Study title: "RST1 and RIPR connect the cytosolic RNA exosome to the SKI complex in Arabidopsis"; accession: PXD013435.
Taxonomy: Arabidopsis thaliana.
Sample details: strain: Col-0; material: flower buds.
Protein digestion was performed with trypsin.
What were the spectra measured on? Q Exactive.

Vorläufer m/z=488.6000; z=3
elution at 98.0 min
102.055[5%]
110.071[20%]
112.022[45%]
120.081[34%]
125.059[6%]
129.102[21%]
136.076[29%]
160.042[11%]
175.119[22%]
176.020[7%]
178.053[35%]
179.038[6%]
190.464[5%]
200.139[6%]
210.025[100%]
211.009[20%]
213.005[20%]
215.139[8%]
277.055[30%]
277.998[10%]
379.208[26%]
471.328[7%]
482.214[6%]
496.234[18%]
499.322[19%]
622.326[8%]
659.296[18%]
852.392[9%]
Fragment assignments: 175.119 [y1 +R] | 379.208 [y3 +GF] | 622.326 [y6 +GSV] | 852.392 [y8 +DD] | 499.322 [b5] | 471.328 [a5] | 120.081 [immonium F]
Top candidate: KISGILDDGSVGFR - 90%
Mods: none
Chemical formula: C64H106N18O21
Explained intensity: 23%
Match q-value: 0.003
Measured neutral mass: 1462.778 Da
Residues the ladder does not order: K1-I5, G9-V11, G12-F13